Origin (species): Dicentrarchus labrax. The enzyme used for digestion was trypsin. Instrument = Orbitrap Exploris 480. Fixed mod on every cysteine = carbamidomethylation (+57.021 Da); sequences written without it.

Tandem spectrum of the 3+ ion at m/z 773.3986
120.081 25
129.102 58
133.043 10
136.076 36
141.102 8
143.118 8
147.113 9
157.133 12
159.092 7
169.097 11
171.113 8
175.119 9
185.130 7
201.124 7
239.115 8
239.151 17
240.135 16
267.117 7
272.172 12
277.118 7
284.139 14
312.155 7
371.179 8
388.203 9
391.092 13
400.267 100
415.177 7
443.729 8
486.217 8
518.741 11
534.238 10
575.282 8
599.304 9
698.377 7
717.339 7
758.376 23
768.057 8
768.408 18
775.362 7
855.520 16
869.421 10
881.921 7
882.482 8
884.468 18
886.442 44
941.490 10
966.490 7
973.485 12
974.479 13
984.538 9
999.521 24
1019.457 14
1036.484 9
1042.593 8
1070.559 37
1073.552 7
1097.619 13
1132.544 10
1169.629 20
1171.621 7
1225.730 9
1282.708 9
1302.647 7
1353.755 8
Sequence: QKMYPWMALVAIQNEDPRK
Conf.: 0.99
Not ruled out: none found
Elemental formula: C104H164N28O28S2; Theoretical neutral mass: 2317.1711 Da; Matched intensity: 69%; Backbone bonds with an ion: 11 of 18; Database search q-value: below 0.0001; From protein: C3/C5 convertase (LOC127363596, A0A8C4EH92); Neutral mass: 2317.174 Da
Fragment ions:
| m/z | ion |
|---|---|
| 147.113 | y1 |
| 400.267 | y3 |
| 758.376 | y6 |
| 886.442 | y7 |
| 443.729 | y7^2+ |
| 999.521 | y8 |
| 1070.559 | y9 |
| 1169.629 | y10 |
| 1282.708 | y11 |
| 1353.755 | y12 |
| 884.468 | y15^2+ |
| 388.203 | b3 |
| 1036.484 | b8 |
| 518.741 | b8^2+ |
| 575.282 | b9^2+ |
| 129.102 | y1-H2O |
| 869.421 | y7-NH3 |
| 239.151 | b2-H2O |
| 240.135 | b2-NH3 |
| 120.081 | b2-H2O^2+ |
| 371.179 | b3-NH3 |
| 534.238 | b4-NH3 |
| 1019.457 | b8-NH3 |
| 1132.544 | b9-NH3 |
| 1302.647 | b11-NH3 |
| 143.118 | internal VA-CO |
| 157.133 | internal AL-CO |
| 171.113 | internal VA |
| 185.130 | internal AL |
| 284.139 | internal PW |
| 486.217 | internal PWMA |
| 599.304 | internal PWMAL |
| 136.076 | imm. Y |
| 159.092 | imm. W |